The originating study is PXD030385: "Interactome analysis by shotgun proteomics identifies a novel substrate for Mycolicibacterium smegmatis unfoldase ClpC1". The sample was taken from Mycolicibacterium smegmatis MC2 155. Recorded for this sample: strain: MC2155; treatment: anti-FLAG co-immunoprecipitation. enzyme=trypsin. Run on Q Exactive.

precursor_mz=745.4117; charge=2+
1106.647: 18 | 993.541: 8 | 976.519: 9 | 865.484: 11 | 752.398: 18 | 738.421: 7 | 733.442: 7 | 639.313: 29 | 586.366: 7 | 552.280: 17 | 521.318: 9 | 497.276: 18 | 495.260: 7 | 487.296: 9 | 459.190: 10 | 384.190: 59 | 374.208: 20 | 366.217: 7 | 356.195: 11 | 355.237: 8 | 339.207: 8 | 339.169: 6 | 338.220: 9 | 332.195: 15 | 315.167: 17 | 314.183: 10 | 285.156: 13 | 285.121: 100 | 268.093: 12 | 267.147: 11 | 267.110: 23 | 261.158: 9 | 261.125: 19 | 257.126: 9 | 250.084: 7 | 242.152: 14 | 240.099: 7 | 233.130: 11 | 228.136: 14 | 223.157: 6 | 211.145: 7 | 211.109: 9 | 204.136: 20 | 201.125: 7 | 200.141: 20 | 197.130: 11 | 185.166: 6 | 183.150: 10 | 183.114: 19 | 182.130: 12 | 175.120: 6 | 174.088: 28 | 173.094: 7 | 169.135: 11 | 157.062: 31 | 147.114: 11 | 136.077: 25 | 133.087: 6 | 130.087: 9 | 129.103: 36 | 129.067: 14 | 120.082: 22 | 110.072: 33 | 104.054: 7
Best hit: [Formyl]-QQVIQLLSGYQGK
Certainty: strong, 90%
Formula: C66H108N18O21
Theoretical neutral mass: 1488.7936 Da
Error: +10.2 ppm
Matched intensity: 62%
Bonds covered: 12 of 12
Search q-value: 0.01
Protein: ATP-dependent Clp protease ATP-binding subunit ClpC1 (clpC1, A0R574)
Protein positions: 136-148
Species: Mycolicibacterium smegmatis
Measured neutral mass: 1488.809 Da
Ion assignments: a1 129.067, y1-H2O 129.103, y1-NH3 130.087, immonium Y 136.077, y1 147.114, b1 157.062, internal LS-H2O 183.114, internal QV-CO 200.141, internal LS 201.125, y2 204.136, internal QV 228.136, internal IQ 242.152, a2 257.126, b2-H2O 267.110, b2-NH3 268.093, b2 285.121, y3-H2O 314.183, y3-NH3 315.167, y3 332.195, internal IQL 355.237, a3 356.195, b3 384.190, y4 495.260, b4 497.276, y5 552.280, y6 639.313, b6 738.421, y7 752.398, y8 865.484, y9-NH3 976.519, y9 993.541